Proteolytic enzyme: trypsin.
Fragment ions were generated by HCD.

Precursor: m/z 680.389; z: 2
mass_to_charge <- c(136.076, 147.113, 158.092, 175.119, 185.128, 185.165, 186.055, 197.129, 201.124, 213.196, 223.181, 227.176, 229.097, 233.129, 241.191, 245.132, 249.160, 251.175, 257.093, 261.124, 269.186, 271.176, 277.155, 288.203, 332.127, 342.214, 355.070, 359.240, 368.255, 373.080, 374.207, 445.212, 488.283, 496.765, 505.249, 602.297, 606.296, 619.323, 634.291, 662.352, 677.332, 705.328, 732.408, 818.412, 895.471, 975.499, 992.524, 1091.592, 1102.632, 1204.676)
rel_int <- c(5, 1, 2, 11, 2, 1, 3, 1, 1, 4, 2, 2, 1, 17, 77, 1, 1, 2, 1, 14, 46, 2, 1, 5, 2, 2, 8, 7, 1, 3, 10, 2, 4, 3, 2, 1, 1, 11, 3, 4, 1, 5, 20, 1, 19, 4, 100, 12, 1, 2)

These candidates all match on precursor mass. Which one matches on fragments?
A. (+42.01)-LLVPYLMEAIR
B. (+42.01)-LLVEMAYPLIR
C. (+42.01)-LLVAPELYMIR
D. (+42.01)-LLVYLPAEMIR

Chosen: A ((+42.01)-LLVPYLMEAIR).

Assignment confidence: firm
Fragment assignments:
| m/z | ion |
|---|---|
| 136.076 | imm Y |
| 158.092 | y1-NH3 |
| 175.119 | y1 |
| 185.128 | AI internal |
| 197.129 | VP internal |
| 233.129 | PY-CO internal |
| 241.191 | a2 |
| 245.132 | LM internal |
| 249.160 | YL-CO internal |
| 251.175 | b2-H2O |
| 261.124 | PY internal |
| 269.186 | b2 |
| 271.176 | y2-NH3 |
| 277.155 | YL internal |
| 288.203 | y2 |
| 332.127 | MEA internal |
| 342.214 | y3-NH3 |
| 359.240 | y3 |
| 368.255 | b3 |
| 374.207 | PYL internal |
| 445.212 | LMEA internal |
| 488.283 | y4 |
| 496.765 | y8^2 |
| 505.249 | PYLM internal |
| 602.297 | y5-NH3 |
| 619.323 | y5 |
| 634.291 | PYLME internal |
| 705.328 | PYLMEA internal |
| 732.408 | y6 |
| 895.471 | y7 |
| 975.499 | y8-NH3 |
| 992.524 | y8 |
| 1091.592 | y9 |
| 1204.676 | y10 |